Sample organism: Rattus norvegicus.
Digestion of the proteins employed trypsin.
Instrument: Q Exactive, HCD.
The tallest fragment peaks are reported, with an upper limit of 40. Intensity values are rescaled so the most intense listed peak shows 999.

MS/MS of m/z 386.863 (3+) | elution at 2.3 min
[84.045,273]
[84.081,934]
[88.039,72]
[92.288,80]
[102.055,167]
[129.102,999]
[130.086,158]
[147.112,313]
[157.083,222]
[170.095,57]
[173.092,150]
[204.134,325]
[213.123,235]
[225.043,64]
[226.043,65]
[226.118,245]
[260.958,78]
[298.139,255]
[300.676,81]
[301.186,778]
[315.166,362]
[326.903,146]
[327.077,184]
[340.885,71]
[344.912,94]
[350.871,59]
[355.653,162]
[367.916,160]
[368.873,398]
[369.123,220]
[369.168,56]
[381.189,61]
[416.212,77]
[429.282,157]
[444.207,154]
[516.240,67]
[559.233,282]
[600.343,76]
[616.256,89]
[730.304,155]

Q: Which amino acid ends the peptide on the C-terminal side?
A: The residue is lysine (K).

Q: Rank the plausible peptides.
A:
  KEEDNNKPGK, 99%

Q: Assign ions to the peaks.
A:
mz,ion
84.05,Imm-E-18
84.08,Imm-K-17
88.04,Imm-D
102.06,Imm-E
129.10,y1-18
130.09,y1-17
147.11,y1
204.13,y2
301.19,y3
381.19,precursor-17^3
429.28,y4
616.26,b5
730.30,b6

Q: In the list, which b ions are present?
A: b5 and b6.

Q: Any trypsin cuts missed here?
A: Missed cleavages: 1; C-terminal to K1.